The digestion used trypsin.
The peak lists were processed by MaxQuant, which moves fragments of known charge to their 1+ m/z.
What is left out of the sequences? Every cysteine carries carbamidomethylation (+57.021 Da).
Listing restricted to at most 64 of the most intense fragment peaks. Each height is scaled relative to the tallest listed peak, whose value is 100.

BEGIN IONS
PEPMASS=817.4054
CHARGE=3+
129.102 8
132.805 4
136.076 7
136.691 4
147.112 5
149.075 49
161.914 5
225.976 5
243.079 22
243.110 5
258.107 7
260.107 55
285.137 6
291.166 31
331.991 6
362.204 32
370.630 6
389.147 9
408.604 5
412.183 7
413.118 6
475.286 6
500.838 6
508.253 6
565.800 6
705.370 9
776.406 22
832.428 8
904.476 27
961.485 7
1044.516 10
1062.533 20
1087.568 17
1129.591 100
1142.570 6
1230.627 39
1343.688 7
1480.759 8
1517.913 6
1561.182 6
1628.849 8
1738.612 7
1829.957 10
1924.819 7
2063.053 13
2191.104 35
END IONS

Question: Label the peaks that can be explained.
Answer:
mz,ion
147.112,y1
291.166,y3
362.204,y4
475.286,y5
705.370,y7
776.406,y8
904.476,y9
1129.591,y11
1230.627,y12
1480.759,y14
2191.104,y20
260.107,b2
389.147,b3
129.102,y1-H2O
508.253,y10-NH3(2+)
243.079,b2-NH3
258.107,int(QE)
136.076,Y immonium

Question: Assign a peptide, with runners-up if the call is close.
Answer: MQEGTYIFHLTPQQATEIASGK - confident, 99%

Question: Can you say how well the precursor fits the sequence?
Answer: With a calculated m/z of 817.4055, the error comes to -0.2 ppm.

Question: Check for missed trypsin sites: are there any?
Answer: No missed sites.